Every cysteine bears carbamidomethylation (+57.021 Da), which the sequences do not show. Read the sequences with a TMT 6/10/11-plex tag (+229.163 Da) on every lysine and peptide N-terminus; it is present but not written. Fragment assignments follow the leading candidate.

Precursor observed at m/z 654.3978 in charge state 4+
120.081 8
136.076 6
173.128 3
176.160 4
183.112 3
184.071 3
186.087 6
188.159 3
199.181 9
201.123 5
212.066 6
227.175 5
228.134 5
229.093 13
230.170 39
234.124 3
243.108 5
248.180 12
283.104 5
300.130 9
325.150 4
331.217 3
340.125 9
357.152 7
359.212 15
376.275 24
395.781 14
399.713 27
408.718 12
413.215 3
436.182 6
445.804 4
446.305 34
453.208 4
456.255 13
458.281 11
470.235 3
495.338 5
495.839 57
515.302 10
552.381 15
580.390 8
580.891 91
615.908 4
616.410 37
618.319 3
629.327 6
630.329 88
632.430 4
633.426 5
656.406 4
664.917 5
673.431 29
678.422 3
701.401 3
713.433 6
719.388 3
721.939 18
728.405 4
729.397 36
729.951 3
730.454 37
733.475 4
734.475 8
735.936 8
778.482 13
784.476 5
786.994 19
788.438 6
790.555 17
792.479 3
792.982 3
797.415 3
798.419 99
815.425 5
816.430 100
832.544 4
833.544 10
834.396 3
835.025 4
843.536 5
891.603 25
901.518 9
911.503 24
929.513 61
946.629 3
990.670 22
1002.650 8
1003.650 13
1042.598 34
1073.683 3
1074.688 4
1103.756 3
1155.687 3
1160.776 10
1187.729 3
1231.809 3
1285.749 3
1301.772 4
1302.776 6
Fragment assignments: [(173.128, "int(SI-CO)"), (183.112, "int(SI-H2O)"), (186.087, "int(NA)"), (199.181, "int(IL-CO)"), (201.123, "int(SI)"), (227.175, "int(IL)"), (228.134, "int(IN)"), (229.093, "int(NN)"), (230.170, "tag ion"), (243.108, "int(NAG)"), (300.130, "int(NNA)"), (331.217, "a1"), (357.152, "int(NNAG)"), (359.212, "b1"), (376.275, "y1"), (395.781, "y3²⁺"), (413.215, "int(INNA)"), (446.305, "y4²⁺"), (458.281, "b2"), (495.839, "y5²⁺"), (515.302, "b3"), (552.381, "y6²⁺"), (580.891, "y7²⁺"), (616.410, "y8²⁺"), (630.329, "b4"), (664.917, "y9-NH3²⁺"), (673.431, "y9²⁺"), (701.401, "a5"), (721.939, "y10-NH3²⁺"), (729.397, "b5"), (730.454, "y10²⁺"), (778.482, "y11-NH3²⁺"), (786.994, "y11²⁺"), (788.438, "a6"), (790.555, "y3"), (798.419, "b6-H2O"), (816.430, "b6"), (835.025, "y12-NH3²⁺"), (843.536, "y12²⁺"), (891.603, "y4"), (901.518, "a7"), (911.503, "b7-H2O"), (929.513, "b7"), (990.670, "y5"), (1042.598, "b8"), (1103.756, "y6"), (1155.687, "b9"), (1160.776, "y7"), (1231.809, "y8")]
Peptide matches:
1. EVGDVSILINNAGIVTGKK [99%]
Modified residues: only the fixed ones; Chemical formula: C108[13C]12H207N26[15N]3O34; Precursor mass error: -2.0 ppm; Cleavages seen: 17 of 18; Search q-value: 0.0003; Source protein: Epidermal retinol dehydrogenase 2 (SDR16C5, Q8N3Y7); Taxon: Homo sapiens; Observed mass: 2613.562 Da; Residues the ladder does not order: G17-K18

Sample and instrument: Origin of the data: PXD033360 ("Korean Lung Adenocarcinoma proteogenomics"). Sample species: Homo sapiens. Recorded for this sample: material: lung tissue; clinical group: never-smoker lung adenocarcinoma without EGFR or ALK alteration; extract: tryptic peptides, high-pH reversed-phase fraction, global proteome; fraction: 18. Proteins were digested with trypsin. Recorded with HCD fragmentation (instrument: Q Exactive).